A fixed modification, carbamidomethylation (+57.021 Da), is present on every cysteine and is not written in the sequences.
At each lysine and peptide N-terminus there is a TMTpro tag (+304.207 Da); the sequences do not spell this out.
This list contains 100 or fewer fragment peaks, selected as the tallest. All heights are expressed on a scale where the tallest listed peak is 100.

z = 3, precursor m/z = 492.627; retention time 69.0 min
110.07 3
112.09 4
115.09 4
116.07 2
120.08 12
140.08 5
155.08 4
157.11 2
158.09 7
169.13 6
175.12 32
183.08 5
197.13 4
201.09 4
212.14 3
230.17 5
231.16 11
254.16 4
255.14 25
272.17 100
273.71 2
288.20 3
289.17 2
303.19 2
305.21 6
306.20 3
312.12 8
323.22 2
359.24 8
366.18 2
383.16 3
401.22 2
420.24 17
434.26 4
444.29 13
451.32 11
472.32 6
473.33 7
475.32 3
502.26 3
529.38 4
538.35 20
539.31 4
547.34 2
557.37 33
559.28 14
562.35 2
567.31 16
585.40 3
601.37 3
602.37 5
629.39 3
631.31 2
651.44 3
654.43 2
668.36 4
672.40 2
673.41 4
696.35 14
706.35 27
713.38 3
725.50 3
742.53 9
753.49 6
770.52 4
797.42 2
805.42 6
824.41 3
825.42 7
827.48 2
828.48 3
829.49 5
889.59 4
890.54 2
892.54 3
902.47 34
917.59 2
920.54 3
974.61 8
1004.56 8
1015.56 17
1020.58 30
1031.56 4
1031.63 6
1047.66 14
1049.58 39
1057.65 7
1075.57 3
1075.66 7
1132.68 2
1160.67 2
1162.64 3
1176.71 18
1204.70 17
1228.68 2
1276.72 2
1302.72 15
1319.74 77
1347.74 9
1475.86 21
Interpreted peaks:
  272.17 y2
  902.47 y8
  557.37 b2-NH3
  175.12 y1
  706.35 y6
  255.14 y2-NH3
  1475.86 parent
  1176.71 a8
  1015.56 y9
  1204.70 b8
  1047.66 a7
  559.28 y5
  120.08 immonium F
  231.16 b1^2
  742.53 a4
  974.61 b6
  158.09 y1-NH3
  1075.66 b7
  1057.65 b7-H2O
  805.42 y7
  753.49 b4-NH3
  305.21 cleaved tag
  169.13 int PV-CO
  197.13 int PV
  112.09 immonium R-NH3
  770.52 b4
  254.16 y2-H2O
  889.59 a5
  502.26 y4
  654.43 b3-NH3
  917.59 b5
  401.22 y3
  631.31 int PVFGTE
  157.11 y1-H2O
Best hit: RLPVFGTEPR (confidence 99%)
Modifications: only the fixed ones
Elemental formula: C61[13C]7H111N17[15N]2O17
Backbone bonds with an ion: 9 of 9
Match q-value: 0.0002
Protein's organism: Mus musculus

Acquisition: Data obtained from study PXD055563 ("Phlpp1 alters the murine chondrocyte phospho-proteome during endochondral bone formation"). Species of origin: Mus musculus. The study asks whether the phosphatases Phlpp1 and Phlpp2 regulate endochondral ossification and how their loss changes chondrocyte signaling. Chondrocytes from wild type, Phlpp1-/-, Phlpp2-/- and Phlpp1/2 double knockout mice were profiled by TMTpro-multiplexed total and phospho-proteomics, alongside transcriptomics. Conditions of this sample: material: chondrocytes; extract: total protein (unenriched); fraction: 01. Digestion was done with trypsin. Which instrument? Orbitrap Fusion Lumos.